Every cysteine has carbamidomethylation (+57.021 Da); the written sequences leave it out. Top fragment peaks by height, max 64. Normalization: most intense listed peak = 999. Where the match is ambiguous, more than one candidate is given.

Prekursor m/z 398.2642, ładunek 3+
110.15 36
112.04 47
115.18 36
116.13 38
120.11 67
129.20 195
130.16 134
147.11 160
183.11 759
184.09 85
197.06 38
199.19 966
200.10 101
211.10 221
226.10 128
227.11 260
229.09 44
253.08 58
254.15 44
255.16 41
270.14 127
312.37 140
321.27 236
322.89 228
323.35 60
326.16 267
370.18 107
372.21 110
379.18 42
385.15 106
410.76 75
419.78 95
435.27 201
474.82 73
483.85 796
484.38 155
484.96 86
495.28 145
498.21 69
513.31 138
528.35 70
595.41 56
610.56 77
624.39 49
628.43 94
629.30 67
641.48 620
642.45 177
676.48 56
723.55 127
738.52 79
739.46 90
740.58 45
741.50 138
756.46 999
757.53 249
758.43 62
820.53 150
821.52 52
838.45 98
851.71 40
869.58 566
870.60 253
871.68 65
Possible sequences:
1. LLPLDLRPKK 99%
Formula: C56H101N15O13
Theoretical neutral mass: 1191.7703 Da
Backbone bonds with an ion: 7 of 9
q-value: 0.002
Observed mass: 1191.771 Da
Residues the ladder does not order: P8-K9
Peak assignments: 147.11 -> y1, 372.21 -> y3, 528.35 -> y4, 641.48 -> y5, 321.27 -> y5^2, 756.46 -> y6, 869.58 -> y7, 435.27 -> y7^2, 483.85 -> y8^2, 322.89 -> y8^3, 227.11 -> b2, 821.52 -> b7, 624.39 -> y5-17, 739.46 -> y6-17, 474.82 -> y8-18^2, 199.19 -> a2, 642.45 -> y5 iso1, 740.58 -> y6-17 iso1, 757.53 -> y6 iso1, 870.60 -> y7 iso1

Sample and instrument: The origin of the sample is Arabidopsis thaliana. Recorded for this sample: material: seedlings (2-week-old); extract: anti-GFP immunoprecipitate. The protease here was trypsin. Instrument of acquisition: Orbitrap Fusion. Fragment masses are of low resolution, good to about 0.5 m/z.